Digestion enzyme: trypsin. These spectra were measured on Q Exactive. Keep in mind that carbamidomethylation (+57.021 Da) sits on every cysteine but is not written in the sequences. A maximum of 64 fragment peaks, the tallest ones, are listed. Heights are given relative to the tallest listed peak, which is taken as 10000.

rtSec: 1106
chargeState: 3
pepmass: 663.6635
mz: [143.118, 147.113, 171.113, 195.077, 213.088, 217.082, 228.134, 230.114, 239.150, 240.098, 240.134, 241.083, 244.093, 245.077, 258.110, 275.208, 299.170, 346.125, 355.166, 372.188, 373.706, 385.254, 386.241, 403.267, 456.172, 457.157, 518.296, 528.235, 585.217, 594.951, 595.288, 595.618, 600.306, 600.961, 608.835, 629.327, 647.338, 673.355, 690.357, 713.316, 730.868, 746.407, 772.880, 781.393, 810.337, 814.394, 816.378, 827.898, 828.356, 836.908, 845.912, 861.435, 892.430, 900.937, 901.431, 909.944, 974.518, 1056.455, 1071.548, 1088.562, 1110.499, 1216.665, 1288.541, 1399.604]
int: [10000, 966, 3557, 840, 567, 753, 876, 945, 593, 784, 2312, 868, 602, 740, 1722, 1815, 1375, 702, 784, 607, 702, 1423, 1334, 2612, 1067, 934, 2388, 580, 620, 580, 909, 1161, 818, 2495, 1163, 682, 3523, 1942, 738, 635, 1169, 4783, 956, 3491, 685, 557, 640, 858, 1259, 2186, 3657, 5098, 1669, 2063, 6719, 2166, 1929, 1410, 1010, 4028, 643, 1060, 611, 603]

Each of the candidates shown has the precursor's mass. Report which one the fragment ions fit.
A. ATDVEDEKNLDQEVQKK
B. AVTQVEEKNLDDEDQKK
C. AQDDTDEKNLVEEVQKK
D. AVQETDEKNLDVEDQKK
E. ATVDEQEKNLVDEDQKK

Select D (AVQETDEKNLDVEDQKK). How many b and y ions does each candidate match? 3 for A, 7 for B, 3 for C, 20 for D and 12 for E.

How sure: 0.99
Fragment matches: y1 at 147.113 | y2 at 275.208 | y3 at 403.267 | y4 at 518.296 | y5 at 647.338 | y6 at 746.407 | y6^2 at 373.706 | y7 at 861.435 | y8 at 974.518 | y9 at 1088.562 | y10 at 1216.665 | y10^2 at 608.835 | y11^2 at 673.355 | y12^2 at 730.868 | y13^2 at 781.393 | y14^2 at 845.912 | y15^2 at 909.944 | b2 at 171.113 | b3 at 299.170 | b8 at 901.431 | y3-H2O at 385.254 | y3-NH3 at 386.241 | y5-H2O at 629.327 | y13-NH3^2 at 772.880 | y14-H2O^2 at 836.908 | y15-H2O^2 at 900.937 | a2 at 143.118 | int(TD) at 217.082 | int(VQ) at 228.134 | int(QE-CO) at 230.114 | int(QE-H2O) at 240.098 | int(DQ) at 244.093 | int(DE) at 245.077 | int(QE) at 258.110 | int(ETD) at 346.125 | int(EKN) at 372.188